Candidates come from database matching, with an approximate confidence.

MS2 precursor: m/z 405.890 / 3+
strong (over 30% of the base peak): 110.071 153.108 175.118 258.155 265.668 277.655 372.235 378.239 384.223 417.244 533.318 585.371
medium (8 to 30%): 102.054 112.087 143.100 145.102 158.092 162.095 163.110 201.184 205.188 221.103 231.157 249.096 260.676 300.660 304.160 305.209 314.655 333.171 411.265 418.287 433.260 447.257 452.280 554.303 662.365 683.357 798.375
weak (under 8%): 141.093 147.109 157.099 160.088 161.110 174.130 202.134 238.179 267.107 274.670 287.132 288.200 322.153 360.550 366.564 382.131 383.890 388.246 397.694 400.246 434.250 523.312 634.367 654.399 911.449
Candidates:
1. (itraq8)-IDEHIER, 99%
PTMs: an iTRAQ 8-plex tag on the N-terminus | Elemental formula: C45[13C]7H86N15[15N]O17 | Share of listed intensity explained: 38% | Order not fixed by the main ion series: none
Matched peaks: 102.054: E immonium, 110.071: H immonium, 112.087: R-NH3 immonium, 158.092: y1-NH3, 175.118: y1, 277.655: y4 2+, 287.132: y2-NH3, 304.160: y2, 305.209: intact tag, 333.171: y5-H2O 2+, 382.131: internal DEH, 417.244: y3, 533.318: b2, 554.303: y4, 634.367: a3, 662.365: b3, 798.375: y6

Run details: The sample comes from Phaeodactylum tricornutum. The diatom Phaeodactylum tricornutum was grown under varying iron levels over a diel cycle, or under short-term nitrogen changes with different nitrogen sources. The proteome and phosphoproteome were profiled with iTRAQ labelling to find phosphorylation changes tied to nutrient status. Experimental condition: material: cells; fraction: fraction 2. Instrument | LTQ Orbitrap Velos.